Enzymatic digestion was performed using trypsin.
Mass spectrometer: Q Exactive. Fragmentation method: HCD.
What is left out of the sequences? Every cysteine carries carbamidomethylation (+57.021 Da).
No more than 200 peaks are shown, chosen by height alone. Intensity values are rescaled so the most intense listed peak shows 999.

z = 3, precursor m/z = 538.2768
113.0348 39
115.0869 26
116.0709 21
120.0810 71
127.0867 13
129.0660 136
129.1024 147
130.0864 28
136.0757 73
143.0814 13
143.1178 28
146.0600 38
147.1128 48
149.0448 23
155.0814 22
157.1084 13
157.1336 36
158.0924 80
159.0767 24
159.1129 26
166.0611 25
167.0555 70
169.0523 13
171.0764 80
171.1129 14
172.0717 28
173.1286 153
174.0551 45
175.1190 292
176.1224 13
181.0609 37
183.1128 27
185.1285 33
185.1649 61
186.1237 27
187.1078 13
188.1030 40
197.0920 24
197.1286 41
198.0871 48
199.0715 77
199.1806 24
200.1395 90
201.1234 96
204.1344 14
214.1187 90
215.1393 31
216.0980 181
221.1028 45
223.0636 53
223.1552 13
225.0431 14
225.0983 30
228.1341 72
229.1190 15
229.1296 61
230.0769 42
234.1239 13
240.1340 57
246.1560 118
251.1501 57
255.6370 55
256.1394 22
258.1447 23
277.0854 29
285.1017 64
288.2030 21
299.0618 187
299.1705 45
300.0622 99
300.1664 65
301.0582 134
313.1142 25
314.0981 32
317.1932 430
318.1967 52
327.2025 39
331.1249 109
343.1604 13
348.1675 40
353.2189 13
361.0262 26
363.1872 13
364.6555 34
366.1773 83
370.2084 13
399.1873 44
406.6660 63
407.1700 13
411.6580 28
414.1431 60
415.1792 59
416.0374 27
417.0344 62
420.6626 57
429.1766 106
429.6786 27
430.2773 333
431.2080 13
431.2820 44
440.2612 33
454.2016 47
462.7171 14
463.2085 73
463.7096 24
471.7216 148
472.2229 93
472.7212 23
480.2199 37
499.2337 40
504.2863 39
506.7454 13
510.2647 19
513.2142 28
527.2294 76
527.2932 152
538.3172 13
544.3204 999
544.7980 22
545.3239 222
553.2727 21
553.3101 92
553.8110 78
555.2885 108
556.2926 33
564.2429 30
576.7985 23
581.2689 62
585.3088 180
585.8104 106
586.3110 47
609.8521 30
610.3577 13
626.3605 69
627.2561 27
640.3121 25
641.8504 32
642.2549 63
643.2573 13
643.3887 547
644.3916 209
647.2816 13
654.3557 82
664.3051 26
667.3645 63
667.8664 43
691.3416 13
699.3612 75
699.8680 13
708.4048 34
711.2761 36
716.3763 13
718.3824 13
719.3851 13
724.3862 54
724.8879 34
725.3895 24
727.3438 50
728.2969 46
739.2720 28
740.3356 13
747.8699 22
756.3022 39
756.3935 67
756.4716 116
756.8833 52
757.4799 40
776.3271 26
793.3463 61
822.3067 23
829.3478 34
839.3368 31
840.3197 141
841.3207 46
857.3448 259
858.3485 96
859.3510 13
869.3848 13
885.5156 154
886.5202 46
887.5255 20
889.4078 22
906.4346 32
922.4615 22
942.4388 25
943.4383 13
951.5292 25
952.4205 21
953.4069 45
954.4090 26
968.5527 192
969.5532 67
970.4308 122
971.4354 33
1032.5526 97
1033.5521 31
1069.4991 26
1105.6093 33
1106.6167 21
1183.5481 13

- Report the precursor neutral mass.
  1611.809 Da, which is the difference m/z − 1.00728 multiplied by 3.

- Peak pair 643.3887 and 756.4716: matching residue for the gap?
  For a gap of 113.0829, the match is leucine or isoleucine (L/I), with residue mass 113.0841.

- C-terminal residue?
  Arginine, symbol R.

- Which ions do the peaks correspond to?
  544.3204 → y(5)
643.3887 → y(6)
317.1932 → y(3)
430.2773 → y(4)
175.1190 → y(1)
857.3448 → b(7)
545.3239 → y(5) M+1
644.3916 → y(6) M+1
968.5527 → y(9)-CH4SO
216.0980 → b(2)
585.3088 → y(10)(2+)
885.5156 → y(8)
527.2932 → y(5)-NH3
840.3197 → b(7)-NH3
970.4308 → b(8)
246.1560 → y(2)
756.4716 → y(7)
331.1249 → b(3)
429.1766 → b(7)(2+)
585.8104 → y(10)(2+) M+1
1032.5526 → y(9)
858.3485 → b(7) M+1
201.1234 → internal DI-CO
553.3101 → y(10)-CH4SO(2+)
214.1187 → internal VN
200.1395 → internal NL-CO
366.1773 → internal DIH
158.0924 → y(1)-NH3
553.8110 → y(10)-CH4SO(2+) M+1
199.0715 → b(2)-NH3
527.2294 → internal IHM(ox)E
699.3612 → y(12)(2+)
228.1341 → internal NL
626.3605 → y(6)-NH3
969.5532 → y(9)-CH4SO M+1
300.1664 → y(3)-NH3
285.1017 → internal HM(ox)
667.3645 → y(12)-CH4SO(2+)
581.2689 → b(5)
229.1296 → y(2)-NH3
793.3463 → b(7)-CH4SO
414.1431 → internal HM(ox)E
251.1501 → internal IH
420.6626 → b(7)-NH3(2+)
318.1967 → y(3) M+1
198.0871 → b(2)-H2O
586.3110 → y(10)(2+) M+2
886.5202 → y(8) M+1
841.3207 → b(7)-NH3 M+1
728.2969 → b(6)
299.1705 → internal NLA
953.4069 → b(8)-NH3
431.2820 → y(4) M+1
667.8664 → y(12)-CH4SO(2+) M+1
230.0769 → internal ND
757.4799 → y(7) M+1
188.1030 → a(2)
327.2025 → internal IVN
480.2199 → internal NDIH
711.2761 → b(6)-NH3
157.1336 → internal LA-CO
364.6555 → b(6)(2+)
829.3478 → a(7)
1105.6093 → y(10)-CH4SO
185.1285 → internal LA
971.4354 → b(8) M+1
314.0981 → b(3)-NH3
641.8504 → y(11)(2+)
906.4346 → b(8)-CH4SO
839.3368 → b(7)-H2O
1033.5521 → y(9) M+1
609.8521 → y(11)-CH4SO(2+)
564.2429 → b(5)-NH3
277.0854 → internal M(ox)E
513.2142 → internal DIHM(ox)
186.1237 → internal VN-CO
429.6786 → b(7)(2+) M+1
115.0869 → internal AA-CO
954.4090 → b(8)-NH3 M+1
1069.4991 → b(9)
664.3051 → b(6)-CH4SO
313.1142 → b(3)-H2O
942.4388 → a(8)
576.7985 → y(10)-NH3(2+)
747.8699 → y(13)-NH3(2+)
952.4205 → b(8)-H2O
553.2727 → a(5)
1106.6167 → y(10)-CH4SO M+1
887.5255 → y(8) M+2
229.1190 → internal DI
370.2084 → internal NLAA
699.8680 → y(12)(2+) M+1
943.4383 → a(8) M+1
223.1552 → internal IH-CO
1183.5481 → b(10)
859.3510 → b(7) M+2
343.1604 → internal NDI
610.3577 → y(11)-CH4SO(2+) M+1
143.0814 → internal AA
157.1084 → y(1)-H2O
176.1224 → y(1) M+1

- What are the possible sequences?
  TNDIHM(ox)EIVNLAAR
Probability: 0.99